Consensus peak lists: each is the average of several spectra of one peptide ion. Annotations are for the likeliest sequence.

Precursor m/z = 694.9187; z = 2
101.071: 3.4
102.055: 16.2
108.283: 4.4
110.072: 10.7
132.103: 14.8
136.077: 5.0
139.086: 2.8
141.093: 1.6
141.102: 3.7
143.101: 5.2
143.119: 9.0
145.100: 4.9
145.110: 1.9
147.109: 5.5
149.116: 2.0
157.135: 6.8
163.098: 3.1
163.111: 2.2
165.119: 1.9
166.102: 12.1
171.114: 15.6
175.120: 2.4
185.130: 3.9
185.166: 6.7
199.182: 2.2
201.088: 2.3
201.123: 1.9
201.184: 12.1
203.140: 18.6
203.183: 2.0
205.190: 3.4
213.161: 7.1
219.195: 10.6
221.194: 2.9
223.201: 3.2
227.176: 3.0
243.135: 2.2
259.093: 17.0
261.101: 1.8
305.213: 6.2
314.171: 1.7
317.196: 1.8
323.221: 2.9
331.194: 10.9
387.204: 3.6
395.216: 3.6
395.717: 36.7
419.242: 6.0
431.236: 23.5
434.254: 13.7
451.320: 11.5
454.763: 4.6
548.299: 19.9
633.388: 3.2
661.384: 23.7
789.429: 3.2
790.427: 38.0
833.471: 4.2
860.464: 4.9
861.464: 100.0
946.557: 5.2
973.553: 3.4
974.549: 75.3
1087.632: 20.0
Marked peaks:
132.10  y1
203.14  y2
434.25  b1
548.30  b2
661.38  b3
790.43  b4
861.46  b5
974.55  b6
1087.63  b7
185.13  y2-H2O
633.39  a3
833.47  a5
946.56  a6
143.12  internal VA-CO
171.11  internal VA
185.17  internal LV-CO
199.18  internal LL-CO
201.09  internal EA
213.16  internal LV
227.18  internal LL
243.14  internal LE
314.17  internal LEA
102.06  E immonium
305.21  tag ion
Best hit: (itraq8)-ENLEALLVAL (99%)
Mods: an iTRAQ 8-plex tag on the N-terminus | Intensity explained: 62% | Organism: Escherichia coli | Residues the ladder does not order: none

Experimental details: Source species: Escherichia coli. The experiment used HCD for fragmentation.